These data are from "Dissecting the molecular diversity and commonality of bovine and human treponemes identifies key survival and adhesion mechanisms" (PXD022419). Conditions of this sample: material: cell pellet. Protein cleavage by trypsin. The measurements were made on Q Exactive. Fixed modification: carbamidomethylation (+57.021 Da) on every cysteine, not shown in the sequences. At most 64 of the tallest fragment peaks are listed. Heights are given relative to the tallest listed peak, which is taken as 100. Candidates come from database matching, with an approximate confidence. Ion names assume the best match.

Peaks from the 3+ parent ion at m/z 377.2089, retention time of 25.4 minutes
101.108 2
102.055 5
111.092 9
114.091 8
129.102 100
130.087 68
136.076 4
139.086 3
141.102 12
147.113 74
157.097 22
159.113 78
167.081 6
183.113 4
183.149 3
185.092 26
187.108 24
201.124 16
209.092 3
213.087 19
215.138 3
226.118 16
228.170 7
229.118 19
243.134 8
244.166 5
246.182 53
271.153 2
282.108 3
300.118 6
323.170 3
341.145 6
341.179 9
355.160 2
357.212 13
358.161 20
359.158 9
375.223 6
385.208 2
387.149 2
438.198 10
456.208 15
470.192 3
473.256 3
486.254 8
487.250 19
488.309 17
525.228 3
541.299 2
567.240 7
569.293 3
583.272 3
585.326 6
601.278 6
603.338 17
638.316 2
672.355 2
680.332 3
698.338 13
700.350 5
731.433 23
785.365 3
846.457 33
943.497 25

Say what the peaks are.
147.113 y1 +K; 246.182 y2 +V; 375.223 y3 +E; 488.309 y4 +L; 603.338 y5 +D; 731.433 y6 +K; 846.457 y7 +D; 943.497 y8 +P; 187.108 b2 +VS; 129.102 y1-18; 130.087 y1-17; 228.170 y2-18; 357.212 y3-18; 585.326 y5-18; 159.113 a2; 157.097 internal SP-28; 167.081 internal SP-18; 185.092 internal SP; 201.124 internal DL-28; 213.087 internal PD; 215.138 internal LE-28; 229.118 internal DL; 243.134 internal LE; 282.108 internal SPD-18; 300.118 internal SPD; 341.179 internal PDK; 358.161 internal DLE; 359.158 internal DKD; 456.208 internal PDKD; 486.254 internal KDLE; 569.293 internal PDKDL; 698.338 internal PDKDLE; 101.108 imm. K; 102.055 imm. E

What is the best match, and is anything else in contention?
VSPDKDLEVK
Chance of being right: 99%

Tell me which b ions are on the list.
b2.

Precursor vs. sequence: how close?
The calculated value is m/z 377.2082, and the resulting error is +2.0 ppm.

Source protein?
Major surface protein (FUT82_13720, A0AAE6IVI7, Treponema phagedenis), residues 301 to 310 (shared; other genes: 1).

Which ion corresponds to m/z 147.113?
Assignment for m/z 147.113: y1, i.e. the last residue (K), charge 1+.